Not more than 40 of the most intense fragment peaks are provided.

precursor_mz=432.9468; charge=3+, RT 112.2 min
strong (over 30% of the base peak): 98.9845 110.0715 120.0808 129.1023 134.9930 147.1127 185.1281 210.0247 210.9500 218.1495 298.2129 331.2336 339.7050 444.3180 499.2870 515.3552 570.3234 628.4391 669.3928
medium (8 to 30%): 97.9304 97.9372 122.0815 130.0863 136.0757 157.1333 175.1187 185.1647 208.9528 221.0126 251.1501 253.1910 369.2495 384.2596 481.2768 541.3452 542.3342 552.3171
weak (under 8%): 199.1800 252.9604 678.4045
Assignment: KALADAVIALLAK (secure)
PTMs: none | Mass error: +0.7 ppm | Intensity explained: 55% | Bonds covered: 9 of 12 | Source protein: Dynein heavy chain 1, axonemal (NEMVEDRAFT_v1g60046, A7S0X9) | Location: 739-751
Peak labels: y1-18 = 129.1023, y1-17 = 130.0863, y1 = 147.1127, int. AL-28 = 157.1333, int. AL = 185.1281, y2 = 218.1495, int. IAL = 298.2129, y3 = 331.2336, int. ALLA = 369.2495, b4 = 384.2596, y4 = 444.3180, b5-18 = 481.2768, b5 = 499.2870, y5 = 515.3552, b6-18 = 552.3171, b6 = 570.3234, y6 = 628.4391, b7 = 669.3928

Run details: The sample originates from Nematostella vectensis. The proteins underwent trypsin digestion. Instrument: Q Exactive, HCD.